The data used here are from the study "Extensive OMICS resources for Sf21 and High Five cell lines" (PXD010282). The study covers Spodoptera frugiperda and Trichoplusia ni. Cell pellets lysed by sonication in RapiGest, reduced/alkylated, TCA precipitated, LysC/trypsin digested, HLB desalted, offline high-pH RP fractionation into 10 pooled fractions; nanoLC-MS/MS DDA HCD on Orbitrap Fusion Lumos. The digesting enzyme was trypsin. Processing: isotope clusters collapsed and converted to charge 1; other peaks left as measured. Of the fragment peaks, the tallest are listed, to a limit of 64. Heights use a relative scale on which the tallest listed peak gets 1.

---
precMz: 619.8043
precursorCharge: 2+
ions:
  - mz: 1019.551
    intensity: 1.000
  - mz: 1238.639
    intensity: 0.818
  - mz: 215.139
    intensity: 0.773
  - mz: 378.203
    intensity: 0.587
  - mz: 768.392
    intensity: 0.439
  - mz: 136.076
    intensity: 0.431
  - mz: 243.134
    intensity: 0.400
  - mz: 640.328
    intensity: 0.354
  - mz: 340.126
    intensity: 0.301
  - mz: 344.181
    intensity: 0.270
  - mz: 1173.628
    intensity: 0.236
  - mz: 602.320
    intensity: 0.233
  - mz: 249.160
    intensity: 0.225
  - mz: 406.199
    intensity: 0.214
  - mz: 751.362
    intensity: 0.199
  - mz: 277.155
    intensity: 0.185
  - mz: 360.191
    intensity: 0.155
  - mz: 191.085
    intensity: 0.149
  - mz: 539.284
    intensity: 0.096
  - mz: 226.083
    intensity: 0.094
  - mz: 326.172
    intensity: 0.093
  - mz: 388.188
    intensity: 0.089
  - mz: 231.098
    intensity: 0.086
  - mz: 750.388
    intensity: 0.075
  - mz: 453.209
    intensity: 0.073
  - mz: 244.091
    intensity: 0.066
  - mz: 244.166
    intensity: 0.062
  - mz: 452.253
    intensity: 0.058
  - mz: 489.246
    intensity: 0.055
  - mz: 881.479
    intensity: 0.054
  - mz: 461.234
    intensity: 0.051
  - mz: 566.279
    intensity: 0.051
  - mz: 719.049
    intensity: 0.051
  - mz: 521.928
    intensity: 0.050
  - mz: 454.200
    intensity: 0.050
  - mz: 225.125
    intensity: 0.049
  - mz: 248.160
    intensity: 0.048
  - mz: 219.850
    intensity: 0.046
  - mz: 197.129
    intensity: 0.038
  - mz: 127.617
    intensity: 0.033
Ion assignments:
y2: 248.160
y4: 452.253
y5: 539.284
y6: 640.328
y7: 768.392
y8: 881.479
b2: 244.091
y3-17: 378.203
y7-18: 750.388
y7-17: 751.362
b2-18: 226.083
b3-18: 340.126
b4-18: 453.209
b4-17: 454.200
Sequence: ENNLQTSGFTK (99%)
Mods: none
Elemental formula: C52H83N15O20
Backbone bonds with an ion: 7 of 10
Observed mass: 1237.594 Da